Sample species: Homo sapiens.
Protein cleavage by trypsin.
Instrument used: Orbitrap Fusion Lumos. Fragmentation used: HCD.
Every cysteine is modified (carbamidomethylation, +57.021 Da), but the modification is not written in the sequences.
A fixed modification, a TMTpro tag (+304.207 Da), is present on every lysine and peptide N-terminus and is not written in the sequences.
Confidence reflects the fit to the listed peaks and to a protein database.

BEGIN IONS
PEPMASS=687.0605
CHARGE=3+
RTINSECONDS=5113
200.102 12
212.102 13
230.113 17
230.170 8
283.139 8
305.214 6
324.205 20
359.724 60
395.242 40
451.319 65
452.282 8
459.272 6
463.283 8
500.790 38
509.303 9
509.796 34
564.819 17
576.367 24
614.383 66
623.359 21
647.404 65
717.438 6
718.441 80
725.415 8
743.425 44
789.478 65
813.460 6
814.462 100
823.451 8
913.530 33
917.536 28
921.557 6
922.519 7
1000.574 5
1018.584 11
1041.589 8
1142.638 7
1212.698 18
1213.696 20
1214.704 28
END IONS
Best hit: SALAAAQTQVAEYK
Confidence in the match: secure
Alternatives: none in contention
Calculated mass: 2058.1607 Da; Backbone bonds with an ion: 12 of 13; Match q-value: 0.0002; Source protein: Golgi integral membrane protein 4 (GOLIM4, O00461); Precursor neutral mass: 2058.160 Da
Fragment assignments:
451.319  y1+
614.383  y2+
743.425  y3+
814.462  y4+
913.530  y5+
1041.589  y6+
1142.638  y7+
463.283  b2+
576.367  b3+
647.404  b4+
718.441  b5+
789.478  b6+
917.536  b7+
1018.584  b8+
725.415  y3-H2O+
1000.574  b8-H2O+
200.102  int AQ
212.102  int QT-H2O
230.113  int QT
305.214  intact tag